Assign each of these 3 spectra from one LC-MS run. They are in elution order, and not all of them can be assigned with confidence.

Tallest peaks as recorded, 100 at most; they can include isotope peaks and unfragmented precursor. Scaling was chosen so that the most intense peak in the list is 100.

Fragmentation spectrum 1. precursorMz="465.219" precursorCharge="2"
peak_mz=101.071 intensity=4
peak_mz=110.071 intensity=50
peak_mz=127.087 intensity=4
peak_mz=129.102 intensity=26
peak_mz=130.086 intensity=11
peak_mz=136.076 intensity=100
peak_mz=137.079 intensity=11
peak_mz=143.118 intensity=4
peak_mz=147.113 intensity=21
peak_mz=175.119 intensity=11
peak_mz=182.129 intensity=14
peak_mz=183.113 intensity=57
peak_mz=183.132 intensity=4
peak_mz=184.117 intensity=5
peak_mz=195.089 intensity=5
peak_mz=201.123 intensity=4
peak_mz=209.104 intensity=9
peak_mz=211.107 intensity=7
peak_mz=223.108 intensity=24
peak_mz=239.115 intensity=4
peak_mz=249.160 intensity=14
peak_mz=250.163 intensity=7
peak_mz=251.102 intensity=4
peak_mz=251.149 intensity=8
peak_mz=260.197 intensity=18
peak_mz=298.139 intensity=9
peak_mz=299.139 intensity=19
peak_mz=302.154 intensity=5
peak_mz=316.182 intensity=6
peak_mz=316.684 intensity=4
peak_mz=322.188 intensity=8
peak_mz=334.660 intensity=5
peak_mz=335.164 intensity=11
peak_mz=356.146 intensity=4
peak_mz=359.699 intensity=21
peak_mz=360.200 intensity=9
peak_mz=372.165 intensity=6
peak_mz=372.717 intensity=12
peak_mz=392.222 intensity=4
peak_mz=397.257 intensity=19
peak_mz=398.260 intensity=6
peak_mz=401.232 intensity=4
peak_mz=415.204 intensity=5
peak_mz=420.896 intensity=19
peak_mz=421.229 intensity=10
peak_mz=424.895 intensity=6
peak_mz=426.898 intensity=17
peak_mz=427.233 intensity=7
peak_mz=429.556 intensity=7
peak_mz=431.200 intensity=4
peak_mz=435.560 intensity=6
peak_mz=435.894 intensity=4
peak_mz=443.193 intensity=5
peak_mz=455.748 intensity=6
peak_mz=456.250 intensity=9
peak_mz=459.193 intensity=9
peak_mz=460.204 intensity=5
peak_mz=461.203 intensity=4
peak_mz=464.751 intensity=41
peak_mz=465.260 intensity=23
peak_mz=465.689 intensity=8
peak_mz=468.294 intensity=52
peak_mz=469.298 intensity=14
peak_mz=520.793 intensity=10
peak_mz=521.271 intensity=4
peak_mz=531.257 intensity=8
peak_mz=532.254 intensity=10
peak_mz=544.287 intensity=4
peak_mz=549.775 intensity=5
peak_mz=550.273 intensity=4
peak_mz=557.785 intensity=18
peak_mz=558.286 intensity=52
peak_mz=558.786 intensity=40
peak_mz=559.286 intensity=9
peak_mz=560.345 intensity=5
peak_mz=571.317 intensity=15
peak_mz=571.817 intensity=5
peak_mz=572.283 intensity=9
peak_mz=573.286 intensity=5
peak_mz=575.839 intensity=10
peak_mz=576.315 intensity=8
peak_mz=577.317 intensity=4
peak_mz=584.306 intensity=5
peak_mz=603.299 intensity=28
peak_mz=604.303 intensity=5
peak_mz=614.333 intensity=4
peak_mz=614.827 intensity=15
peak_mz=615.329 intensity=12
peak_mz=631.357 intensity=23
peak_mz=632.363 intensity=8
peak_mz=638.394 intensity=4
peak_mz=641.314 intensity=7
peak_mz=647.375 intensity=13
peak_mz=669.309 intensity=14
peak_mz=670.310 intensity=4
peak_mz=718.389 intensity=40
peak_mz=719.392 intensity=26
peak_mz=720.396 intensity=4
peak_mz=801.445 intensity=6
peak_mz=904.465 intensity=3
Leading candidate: YYPEETK
Confidence: 75%
Not ruled out: none
Measured neutral mass: 928.423 Da
Matched peaks:
129.102 y1-H2O
130.086 y1-NH3
136.076 imm. Y
137.079 imm. Y 13C
147.113 y1
299.139 a2
302.154 y5 2+
603.299 y5
604.303 y5 13C

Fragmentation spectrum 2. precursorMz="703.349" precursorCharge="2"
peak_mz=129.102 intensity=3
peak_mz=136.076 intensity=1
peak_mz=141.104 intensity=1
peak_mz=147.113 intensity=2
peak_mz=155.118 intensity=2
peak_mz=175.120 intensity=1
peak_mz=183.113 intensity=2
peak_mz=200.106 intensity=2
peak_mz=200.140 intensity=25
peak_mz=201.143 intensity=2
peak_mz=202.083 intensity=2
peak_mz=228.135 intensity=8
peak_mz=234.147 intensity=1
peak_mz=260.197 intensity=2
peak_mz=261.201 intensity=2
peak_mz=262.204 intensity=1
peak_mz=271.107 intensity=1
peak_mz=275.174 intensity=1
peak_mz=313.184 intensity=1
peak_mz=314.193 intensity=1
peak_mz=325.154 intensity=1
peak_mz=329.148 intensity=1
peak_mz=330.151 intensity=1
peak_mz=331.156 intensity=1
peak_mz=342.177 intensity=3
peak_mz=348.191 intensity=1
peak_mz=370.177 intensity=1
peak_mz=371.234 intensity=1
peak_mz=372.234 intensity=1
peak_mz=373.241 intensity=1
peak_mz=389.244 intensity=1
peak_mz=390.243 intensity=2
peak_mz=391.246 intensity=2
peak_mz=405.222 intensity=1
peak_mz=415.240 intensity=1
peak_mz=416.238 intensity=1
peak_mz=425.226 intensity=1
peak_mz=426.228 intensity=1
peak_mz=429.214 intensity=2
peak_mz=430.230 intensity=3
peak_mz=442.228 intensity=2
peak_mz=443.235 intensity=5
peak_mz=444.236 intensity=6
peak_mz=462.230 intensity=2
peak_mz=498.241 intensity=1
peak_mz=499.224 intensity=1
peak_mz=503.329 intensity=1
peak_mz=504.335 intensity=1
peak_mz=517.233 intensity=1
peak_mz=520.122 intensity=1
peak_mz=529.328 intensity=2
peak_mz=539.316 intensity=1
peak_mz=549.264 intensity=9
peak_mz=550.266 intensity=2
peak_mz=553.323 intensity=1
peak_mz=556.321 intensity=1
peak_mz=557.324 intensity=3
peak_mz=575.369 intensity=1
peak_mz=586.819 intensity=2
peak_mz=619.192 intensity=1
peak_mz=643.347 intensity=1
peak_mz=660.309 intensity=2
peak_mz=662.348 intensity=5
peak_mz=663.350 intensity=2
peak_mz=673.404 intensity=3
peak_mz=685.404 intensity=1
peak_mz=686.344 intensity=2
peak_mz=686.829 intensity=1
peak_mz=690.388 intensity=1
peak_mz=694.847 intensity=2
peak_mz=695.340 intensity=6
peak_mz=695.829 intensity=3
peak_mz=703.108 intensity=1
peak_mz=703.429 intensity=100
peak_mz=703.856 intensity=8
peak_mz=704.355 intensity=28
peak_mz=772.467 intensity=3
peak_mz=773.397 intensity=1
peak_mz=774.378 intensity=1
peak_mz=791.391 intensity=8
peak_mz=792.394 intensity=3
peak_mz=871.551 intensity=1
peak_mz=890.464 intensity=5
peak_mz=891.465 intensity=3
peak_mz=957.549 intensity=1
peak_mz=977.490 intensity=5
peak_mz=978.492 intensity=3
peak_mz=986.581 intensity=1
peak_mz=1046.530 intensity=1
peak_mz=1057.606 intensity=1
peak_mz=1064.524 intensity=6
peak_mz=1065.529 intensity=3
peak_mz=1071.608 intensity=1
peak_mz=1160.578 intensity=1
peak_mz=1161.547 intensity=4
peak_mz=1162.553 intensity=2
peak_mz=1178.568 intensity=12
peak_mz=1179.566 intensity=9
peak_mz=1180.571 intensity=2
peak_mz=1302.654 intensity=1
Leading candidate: NINSSVEISNNSK
Confidence: 99%
Not ruled out: none
Formula: C56H96N18O24
Bonds covered: 11 of 12
Measured neutral mass: 1404.683 Da
Matched peaks:
129.102 y1-H2O
147.113 y1
200.140 a2
201.143 a2 13C
202.083 NS internal
228.135 b2
234.147 y2
325.154 b3-NH3
342.177 b3
348.191 y3
429.214 b4
462.230 y4
549.264 y5
550.266 y5 13C
662.348 y6
663.350 y6 13C
791.391 y7
792.394 y7 13C
890.464 y8
891.465 y8 13C
977.490 y9
978.492 y9 13C
1064.524 y10
1065.529 y10 13C
1161.547 y11-NH3
1162.553 y11-NH3 13C
1178.568 y11
1179.566 y11 13C
1180.571 y11 13C2

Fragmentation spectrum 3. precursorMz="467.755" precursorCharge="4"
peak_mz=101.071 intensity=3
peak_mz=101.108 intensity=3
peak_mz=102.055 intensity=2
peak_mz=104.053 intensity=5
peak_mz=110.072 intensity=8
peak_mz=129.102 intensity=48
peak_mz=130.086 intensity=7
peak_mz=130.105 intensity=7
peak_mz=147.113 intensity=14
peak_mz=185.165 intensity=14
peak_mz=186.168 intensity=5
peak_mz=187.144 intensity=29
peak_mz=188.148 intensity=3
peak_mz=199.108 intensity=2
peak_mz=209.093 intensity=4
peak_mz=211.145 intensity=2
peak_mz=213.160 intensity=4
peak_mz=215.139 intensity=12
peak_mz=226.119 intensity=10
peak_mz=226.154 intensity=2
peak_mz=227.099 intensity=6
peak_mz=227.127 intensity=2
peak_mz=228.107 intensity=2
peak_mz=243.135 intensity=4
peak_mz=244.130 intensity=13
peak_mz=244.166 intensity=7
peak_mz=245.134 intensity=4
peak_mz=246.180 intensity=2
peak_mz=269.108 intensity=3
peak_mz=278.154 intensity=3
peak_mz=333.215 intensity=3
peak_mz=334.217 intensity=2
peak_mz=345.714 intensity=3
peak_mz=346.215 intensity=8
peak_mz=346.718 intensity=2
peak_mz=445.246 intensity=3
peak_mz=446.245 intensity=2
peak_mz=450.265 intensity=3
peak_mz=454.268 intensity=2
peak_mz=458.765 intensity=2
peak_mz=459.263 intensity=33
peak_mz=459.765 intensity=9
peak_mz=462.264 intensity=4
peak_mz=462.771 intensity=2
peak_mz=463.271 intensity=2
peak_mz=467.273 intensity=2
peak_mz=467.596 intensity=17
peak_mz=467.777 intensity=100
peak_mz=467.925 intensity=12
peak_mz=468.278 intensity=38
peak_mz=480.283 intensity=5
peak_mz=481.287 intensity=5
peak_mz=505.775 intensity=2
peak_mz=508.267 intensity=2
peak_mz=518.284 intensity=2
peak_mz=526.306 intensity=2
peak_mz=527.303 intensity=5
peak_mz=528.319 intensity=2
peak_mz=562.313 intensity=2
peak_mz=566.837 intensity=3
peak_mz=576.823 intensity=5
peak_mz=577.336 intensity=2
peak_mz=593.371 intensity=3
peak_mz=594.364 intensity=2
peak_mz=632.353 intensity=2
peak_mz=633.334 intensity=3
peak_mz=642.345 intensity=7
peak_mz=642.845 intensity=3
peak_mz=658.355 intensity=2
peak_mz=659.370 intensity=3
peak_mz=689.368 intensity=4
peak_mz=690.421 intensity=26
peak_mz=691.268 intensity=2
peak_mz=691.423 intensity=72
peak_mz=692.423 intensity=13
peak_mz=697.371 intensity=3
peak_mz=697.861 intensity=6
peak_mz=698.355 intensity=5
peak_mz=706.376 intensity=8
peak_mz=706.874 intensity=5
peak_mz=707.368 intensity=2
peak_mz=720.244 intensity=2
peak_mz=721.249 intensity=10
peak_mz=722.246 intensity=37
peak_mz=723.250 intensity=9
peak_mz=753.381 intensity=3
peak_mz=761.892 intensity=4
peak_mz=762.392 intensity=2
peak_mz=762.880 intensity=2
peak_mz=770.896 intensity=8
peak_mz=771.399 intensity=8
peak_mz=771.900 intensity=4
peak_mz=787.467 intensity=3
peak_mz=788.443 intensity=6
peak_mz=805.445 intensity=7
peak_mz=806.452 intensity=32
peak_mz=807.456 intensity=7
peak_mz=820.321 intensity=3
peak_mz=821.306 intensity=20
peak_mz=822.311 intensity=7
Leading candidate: TIIEQMVEHKGEKTPK
Confidence: 99%
Not ruled out: none
Formula: C81H138N22O26S
Bonds covered: 9 of 15
Measured neutral mass: 1866.991 Da
Matched peaks:
101.071 imm. Q
101.108 imm. K
102.055 imm. E
104.053 imm. M
110.072 imm. H
129.102 y1-H2O
130.086 y1-NH3
130.105 y1-H2O 13C
147.113 y1
187.144 a2
188.148 a2 13C
215.139 b2
226.154 y2-H2O
244.166 y2
518.284 y9-H2O 2+
576.823 y10 2+
633.334 y11-H2O 2+
642.345 y11 2+
642.845 y11 2+ 13C
659.370 y6
697.371 y12-H2O 2+
697.861 y12-NH3 2+
706.376 y12 2+
706.874 y12 2+ 13C
761.892 y13-H2O 2+
762.392 y13-H2O 2+ 13C
770.896 y13 2+
771.399 y13 2+ 13C
771.900 y13 2+ 13C2
787.467 y7
Apparently also in the isolation window: KDPIFSVK (2+), giving b2 244.130, y2 246.180, y3 333.215, b4 454.268, y4 480.283, y5 593.371, y6 690.421, y7 805.445

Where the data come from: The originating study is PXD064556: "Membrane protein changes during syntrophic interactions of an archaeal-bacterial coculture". Species in the dataset: Nitratidesulfovibrio vulgaris str. Hildenborough and Methanococcus maripaludis S2. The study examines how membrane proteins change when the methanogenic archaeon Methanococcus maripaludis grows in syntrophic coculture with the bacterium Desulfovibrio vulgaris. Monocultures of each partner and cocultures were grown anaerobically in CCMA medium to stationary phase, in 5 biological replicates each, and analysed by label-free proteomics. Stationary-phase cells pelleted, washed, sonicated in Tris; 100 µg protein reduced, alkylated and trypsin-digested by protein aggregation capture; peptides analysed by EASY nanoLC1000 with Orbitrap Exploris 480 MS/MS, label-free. The sample: treatment: monoculture; material: whole cells; medium: CCMA medium, anaerobic, 37 °C; time: stationary phase. Cleaved with trypsin. Run on Orbitrap Exploris 480, fragmented with HCD.